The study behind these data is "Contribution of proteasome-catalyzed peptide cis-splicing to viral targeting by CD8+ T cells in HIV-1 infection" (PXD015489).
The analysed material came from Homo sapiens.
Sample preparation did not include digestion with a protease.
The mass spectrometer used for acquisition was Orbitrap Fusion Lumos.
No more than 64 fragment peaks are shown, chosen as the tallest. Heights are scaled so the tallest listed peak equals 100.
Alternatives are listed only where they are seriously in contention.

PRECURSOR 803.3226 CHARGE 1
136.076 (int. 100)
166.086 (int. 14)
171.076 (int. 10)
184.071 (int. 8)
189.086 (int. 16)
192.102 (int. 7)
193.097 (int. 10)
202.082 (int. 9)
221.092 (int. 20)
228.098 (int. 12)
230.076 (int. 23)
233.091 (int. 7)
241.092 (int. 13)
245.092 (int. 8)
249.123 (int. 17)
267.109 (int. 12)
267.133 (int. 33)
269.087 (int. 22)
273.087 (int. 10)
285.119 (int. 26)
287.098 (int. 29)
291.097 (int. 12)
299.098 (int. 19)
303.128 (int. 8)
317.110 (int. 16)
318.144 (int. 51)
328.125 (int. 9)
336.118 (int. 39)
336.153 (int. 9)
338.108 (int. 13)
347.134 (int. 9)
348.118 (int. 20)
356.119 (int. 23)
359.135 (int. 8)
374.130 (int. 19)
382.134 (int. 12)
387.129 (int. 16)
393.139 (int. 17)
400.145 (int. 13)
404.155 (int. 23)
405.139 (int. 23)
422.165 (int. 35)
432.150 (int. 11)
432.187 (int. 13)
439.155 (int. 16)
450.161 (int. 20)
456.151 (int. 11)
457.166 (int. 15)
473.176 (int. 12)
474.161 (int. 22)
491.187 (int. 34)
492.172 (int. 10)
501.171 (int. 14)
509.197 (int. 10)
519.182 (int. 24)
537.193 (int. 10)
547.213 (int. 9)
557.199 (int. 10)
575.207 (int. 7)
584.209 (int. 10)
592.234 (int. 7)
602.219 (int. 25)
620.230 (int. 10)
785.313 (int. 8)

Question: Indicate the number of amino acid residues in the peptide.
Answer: Number of residues: 8.

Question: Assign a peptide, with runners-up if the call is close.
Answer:
- YGDGGSTF (very strong, 99%)

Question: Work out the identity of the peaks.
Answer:
136.076 Imm-Y
166.086 y1
184.071 int(GGS-H2O)
193.097 a2
202.082 int(GGS)
221.092 b2
230.076 int(GDG)
249.123 y2-H2O
267.133 y2
287.098 int(GDGG)
303.128 int(GGST)
317.110 int(DGGS)
336.118 b3
336.153 y3-H2O
393.139 b4
422.165 a5
432.150 b5-H2O
450.161 b5
509.197 a6
519.182 b6-H2O
537.193 b6
620.230 b7-H2O
785.313 parent-H2O

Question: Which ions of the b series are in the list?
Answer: b2, b3, b4, b5 and b6.

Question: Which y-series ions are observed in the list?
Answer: y1 and y2.

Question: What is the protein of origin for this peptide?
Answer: Heterogeneous nuclear ribonucleoprotein H (HNRNPH1, P31943), residues 276 to 283.